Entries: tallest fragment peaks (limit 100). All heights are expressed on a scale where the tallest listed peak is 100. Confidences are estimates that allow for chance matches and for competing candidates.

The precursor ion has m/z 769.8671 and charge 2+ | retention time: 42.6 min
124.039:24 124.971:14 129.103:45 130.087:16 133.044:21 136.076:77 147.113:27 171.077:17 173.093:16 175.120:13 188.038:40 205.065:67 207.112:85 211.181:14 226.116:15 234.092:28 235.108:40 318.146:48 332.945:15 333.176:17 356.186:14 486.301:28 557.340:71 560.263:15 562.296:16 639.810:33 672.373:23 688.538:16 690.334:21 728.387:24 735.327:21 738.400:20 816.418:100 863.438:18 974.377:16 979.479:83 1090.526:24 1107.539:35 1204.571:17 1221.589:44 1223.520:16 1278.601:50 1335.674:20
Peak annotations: 175.120 y1; 486.301 y4; 557.340 y5; 672.373 y6; 816.418 y8; 979.479 y9; 1107.539 y10; 1221.589 y11; 205.065 b2; 318.146 b3; 356.186 y7-H2O^2; 1090.526 y10-NH3; 1204.571 y11-NH3; 136.076 imm. Y
Assignment: GM(+15.99)INQYSGDAPTLR
Chance of being right: 99%
Also possible: none found
Chemical formula: C64H103N19O23S | Calculated monoisotopic mass: 1537.7195 Da | Precursor error: +0.1 ppm | Intensity explained: 47% | Bond coverage: 9 of 13

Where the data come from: The peptides result from digestion with trypsin. Which instrument? Q Exactive HF.